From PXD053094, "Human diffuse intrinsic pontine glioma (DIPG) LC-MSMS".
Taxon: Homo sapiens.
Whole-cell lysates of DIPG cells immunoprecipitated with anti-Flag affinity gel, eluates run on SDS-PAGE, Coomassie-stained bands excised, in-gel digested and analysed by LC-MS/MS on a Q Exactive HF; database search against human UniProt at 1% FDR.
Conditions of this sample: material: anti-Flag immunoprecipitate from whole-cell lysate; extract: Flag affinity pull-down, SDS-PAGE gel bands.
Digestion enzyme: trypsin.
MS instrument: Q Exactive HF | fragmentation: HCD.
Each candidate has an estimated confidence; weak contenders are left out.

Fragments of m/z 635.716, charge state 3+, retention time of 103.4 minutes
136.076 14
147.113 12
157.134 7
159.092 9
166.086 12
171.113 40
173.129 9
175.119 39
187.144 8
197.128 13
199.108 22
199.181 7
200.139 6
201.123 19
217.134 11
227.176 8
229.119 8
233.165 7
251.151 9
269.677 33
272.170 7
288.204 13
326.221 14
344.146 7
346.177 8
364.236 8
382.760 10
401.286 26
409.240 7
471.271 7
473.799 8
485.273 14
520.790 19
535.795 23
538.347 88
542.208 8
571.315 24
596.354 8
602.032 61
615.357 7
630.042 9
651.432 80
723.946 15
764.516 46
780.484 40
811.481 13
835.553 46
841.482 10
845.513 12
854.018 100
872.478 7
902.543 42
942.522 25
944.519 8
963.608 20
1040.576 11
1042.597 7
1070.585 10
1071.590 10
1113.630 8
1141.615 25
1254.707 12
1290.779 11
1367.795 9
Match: TPFIRPVMQALLHIIR (prob. 99%)
Formula: C89H149N25O19S
Cleavages seen: 14 of 15
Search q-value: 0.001
Protein match: Importin-7 (IPO7, O95373)
Species: Homo sapiens
Neutral mass: 1904.126 Da
Order not shown by the fragments: P6-V7
Peak labels:
854.018 → y14++
538.347 → y4
651.432 → y5
602.032 → y15+++
835.553 → y7
764.516 → y6
902.543 → y15++
780.484 → y13++
171.113 → a2
175.119 → y1
269.677 → y4++
401.286 → y3
1141.615 → b10
942.522 → b8
571.315 → b10++
535.795 → b9++
199.108 → b2
963.608 → y8
723.946 → y12++
326.221 → y5++
197.128 → internal PV
288.204 → y2
811.481 → b7
845.513 → y14-NH3++
1254.707 → b11
1290.779 → y11
1071.590 → b9 isotope
1070.585 → b9
382.760 → y6++
630.042 → p-NH3+++
251.151 → internal LH
1367.795 → b12
473.799 → y8-NH3++
1113.630 → a10
227.176 → internal LL
364.236 → internal LLH
346.177 → b3
615.357 → b5
199.181 → internal LL-CO